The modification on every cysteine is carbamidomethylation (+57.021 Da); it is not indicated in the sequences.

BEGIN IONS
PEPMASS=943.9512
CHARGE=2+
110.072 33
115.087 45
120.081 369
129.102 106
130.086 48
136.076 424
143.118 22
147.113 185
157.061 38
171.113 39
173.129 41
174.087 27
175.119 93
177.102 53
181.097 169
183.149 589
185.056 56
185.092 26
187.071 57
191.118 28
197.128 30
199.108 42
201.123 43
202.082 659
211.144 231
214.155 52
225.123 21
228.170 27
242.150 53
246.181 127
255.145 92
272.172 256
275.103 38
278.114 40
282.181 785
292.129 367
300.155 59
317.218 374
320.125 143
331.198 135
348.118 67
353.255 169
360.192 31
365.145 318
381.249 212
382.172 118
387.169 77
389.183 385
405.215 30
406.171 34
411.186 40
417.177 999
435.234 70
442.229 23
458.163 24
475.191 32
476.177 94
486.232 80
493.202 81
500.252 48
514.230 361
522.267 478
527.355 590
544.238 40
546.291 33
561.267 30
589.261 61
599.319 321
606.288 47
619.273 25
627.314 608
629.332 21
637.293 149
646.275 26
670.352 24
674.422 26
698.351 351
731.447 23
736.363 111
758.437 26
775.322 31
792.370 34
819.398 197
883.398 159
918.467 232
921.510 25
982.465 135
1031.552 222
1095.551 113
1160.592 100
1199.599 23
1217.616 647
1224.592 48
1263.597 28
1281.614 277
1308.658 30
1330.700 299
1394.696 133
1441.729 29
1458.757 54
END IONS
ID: SNYQLGELVM(ox)VDSYPR [99%]
Modified residues: oxidation on M10
Molecular formula: C82H127N21O28S
Theoretical neutral mass: 1885.8880 Da
Mass error: -0.1 ppm
Fragment matches: imm. Y = 136.076 | a2 = 174.087 | y1 = 175.119 | b2-NH3 = 185.056 | b2 = 202.082 | y2-NH3 = 255.145 | y2 = 272.172 | internal LGE = 300.155 | b3-NH3 = 348.118 | internal LVM(ox) = 360.192 | b3 = 365.145 | internal YQL = 405.215 | internal NYQ = 406.171 | y3 = 435.234 | b4-H2O = 475.191 | b4-NH3 = 476.177 | b4 = 493.202 | y4 = 522.267 | b5-NH3 = 589.261 | b5 = 606.288 | y5 = 637.293 | y6 = 736.363 | b7-NH3 = 775.322 | y7-CH4SO = 819.398 | y7 = 883.398 | y8-CH4SO = 918.467 | y8 = 982.465 | y9-CH4SO = 1031.552 | y9 = 1095.551 | y10-CH4SO = 1160.592 | y11-CH4SO = 1217.616 | y10 = 1224.592 | y11-H2O = 1263.597 | y11 = 1281.614 | y12-CH4SO = 1330.700 | y12 = 1394.696 | y13-CH4SO = 1458.757

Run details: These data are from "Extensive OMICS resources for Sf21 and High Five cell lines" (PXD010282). The study covers Spodoptera frugiperda and Trichoplusia ni. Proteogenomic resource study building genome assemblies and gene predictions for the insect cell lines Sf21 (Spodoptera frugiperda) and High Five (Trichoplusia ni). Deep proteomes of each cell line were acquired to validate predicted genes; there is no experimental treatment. Sample details: strain: Sf21; material: cells; extract: tryptic peptides, high pH reversed-phase prefractionated; method: MaxQuant Andromeda peak list, HCD FTMS. Proteins were cut into peptides with trypsin. Peaks come from MaxQuant's processed lists, in which most multiply charged fragments are given as 1+.